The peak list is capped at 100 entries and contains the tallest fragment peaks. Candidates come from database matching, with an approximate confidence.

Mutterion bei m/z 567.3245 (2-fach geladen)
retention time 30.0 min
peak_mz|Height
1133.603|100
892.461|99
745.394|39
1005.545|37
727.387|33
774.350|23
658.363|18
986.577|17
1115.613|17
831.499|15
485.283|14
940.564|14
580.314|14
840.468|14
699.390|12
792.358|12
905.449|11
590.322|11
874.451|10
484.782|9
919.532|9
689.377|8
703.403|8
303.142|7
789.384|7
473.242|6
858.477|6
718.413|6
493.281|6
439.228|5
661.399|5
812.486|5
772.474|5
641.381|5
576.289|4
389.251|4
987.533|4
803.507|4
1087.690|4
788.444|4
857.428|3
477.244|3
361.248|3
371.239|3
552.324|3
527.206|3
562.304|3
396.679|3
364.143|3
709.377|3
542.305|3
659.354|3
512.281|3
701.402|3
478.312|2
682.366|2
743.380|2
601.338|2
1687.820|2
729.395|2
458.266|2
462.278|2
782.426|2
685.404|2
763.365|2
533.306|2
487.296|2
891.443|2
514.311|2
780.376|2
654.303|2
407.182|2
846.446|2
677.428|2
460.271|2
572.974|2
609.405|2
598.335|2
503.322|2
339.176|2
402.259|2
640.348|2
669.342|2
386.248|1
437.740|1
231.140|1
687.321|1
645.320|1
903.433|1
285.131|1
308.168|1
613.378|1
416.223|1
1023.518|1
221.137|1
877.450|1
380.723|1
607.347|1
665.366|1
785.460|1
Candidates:
1) KLFSGKGLHF (prob. 0.99)
Mods: none
Molecular formula: C55H84N14O12
Monoisotopic mass: 1132.6393 Da
Bond coverage: 9 of 9
Precursor neutral mass: 1132.634 Da
Identified fragments: 285.13 = y2-H2O | 303.14 = y2 | 308.17 = int GLH | 361.25 = a3 | 371.24 = b3-H2O | 389.25 = b3 | 416.22 = y3 | 458.27 = b4-H2O | 473.24 = y4 | 484.78 = b9++ | 533.31 = b5 | 601.34 = y5 | 658.36 = y6 | 661.40 = b6 | 701.40 = b7-NH3 | 718.41 = b7 | 727.39 = y7-H2O | 745.39 = y7 | 803.51 = a8 | 831.50 = b8 | 874.45 = y8-H2O | 892.46 = y8 | 987.53 = y9-H2O | 1005.55 = y9
Probably mixed in: SEFYKHIVL [z=2] - 364.14 = b3 | 527.21 = b4 | 609.41 = y5 | 772.47 = y6 | 792.36 = b6 | 905.45 = b7 | 919.53 = y7

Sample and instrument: Taxonomy: Homo sapiens. Conditions of this sample: material: pleural effusion cells; clinical group: epithelioid malignant pleural mesothelioma; extract: HLA class I peptides (W6/32 immunoprecipitation). No protease step here; the peptides were measured undigested. The spectra were recorded on Bruker Daltonics timsTOF series.